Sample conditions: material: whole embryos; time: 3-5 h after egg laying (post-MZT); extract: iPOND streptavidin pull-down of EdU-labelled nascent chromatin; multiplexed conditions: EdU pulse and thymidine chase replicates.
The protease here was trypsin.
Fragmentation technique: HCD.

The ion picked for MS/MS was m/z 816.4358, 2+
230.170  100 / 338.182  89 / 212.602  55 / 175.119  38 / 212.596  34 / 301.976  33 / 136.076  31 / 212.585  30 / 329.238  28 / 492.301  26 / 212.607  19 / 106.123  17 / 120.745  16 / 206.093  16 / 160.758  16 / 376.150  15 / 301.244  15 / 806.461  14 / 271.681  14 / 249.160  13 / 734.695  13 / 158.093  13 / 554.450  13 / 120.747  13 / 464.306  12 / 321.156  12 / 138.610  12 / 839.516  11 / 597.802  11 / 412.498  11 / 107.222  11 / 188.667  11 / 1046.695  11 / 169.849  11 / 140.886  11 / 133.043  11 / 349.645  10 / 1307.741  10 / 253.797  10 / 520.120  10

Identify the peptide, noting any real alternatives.
[TMT6plex]-VYISNIPYDYR - 0.99

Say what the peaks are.
136.076: Imm-Y
158.093: y(1)-NH3
175.119: y(1)
230.170: tag ion
301.244: a(1)
321.156: y(2)-NH3
329.238: b(1)
338.182: y(2)
376.150: internal PYD
464.306: a(2)
492.301: b(2)
806.461: b(5)

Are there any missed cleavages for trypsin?
No missed cleavages.

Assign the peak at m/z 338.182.
That peak, m/z 338.182, is y(2): the last 2 residues (YR), charge 1+.